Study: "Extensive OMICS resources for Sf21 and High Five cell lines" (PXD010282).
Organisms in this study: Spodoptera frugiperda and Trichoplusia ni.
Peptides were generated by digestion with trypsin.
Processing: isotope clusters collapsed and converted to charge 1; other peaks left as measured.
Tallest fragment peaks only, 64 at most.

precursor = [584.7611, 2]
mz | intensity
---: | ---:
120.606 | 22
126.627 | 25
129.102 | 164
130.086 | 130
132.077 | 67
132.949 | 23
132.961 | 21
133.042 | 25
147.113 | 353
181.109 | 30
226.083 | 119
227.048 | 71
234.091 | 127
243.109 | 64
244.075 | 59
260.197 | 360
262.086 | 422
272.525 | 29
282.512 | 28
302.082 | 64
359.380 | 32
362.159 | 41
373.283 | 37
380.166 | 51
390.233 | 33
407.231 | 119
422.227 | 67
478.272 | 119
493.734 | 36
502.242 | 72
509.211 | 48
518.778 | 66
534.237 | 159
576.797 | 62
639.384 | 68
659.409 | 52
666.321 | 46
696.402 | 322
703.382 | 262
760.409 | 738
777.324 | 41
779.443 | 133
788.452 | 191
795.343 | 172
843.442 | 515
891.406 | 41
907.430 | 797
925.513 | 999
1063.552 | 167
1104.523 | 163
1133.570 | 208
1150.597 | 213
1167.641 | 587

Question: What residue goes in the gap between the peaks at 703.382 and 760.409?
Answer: For a gap of 57.027, the match is glycine (G), with residue mass 57.021.

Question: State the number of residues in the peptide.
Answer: 10 residues.

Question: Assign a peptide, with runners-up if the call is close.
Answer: TC(cam)M(ox)GPQAM(ox)LK, firm, 99%

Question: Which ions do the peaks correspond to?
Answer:
ion	m/z
y1 +K	147.113
y2 +L	260.197
y3 +M(ox)	407.231
y4 +A	478.272
y6 +PQ	703.382
y7 +G	760.409
y8 +M(ox)	907.430
y9(2+) +C(cam)	534.237
b2 +TC(cam)	262.086
y1-18	129.102
y1-17	130.086
y6-64	639.384
y7-64	696.402
y8-64	843.442
y9-64(2+)	502.242
b2-18	244.075
a2	234.091
imm(C(cam))	133.042

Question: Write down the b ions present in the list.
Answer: b2.

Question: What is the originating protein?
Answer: T-complex protein 1 subunit gamma (LOC113503333, A0A7E5WJN2, Trichoplusia ni), residues 40 to 49.

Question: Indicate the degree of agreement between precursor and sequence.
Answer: That is an error of -0.8 ppm, since the calculated m/z is 584.7616.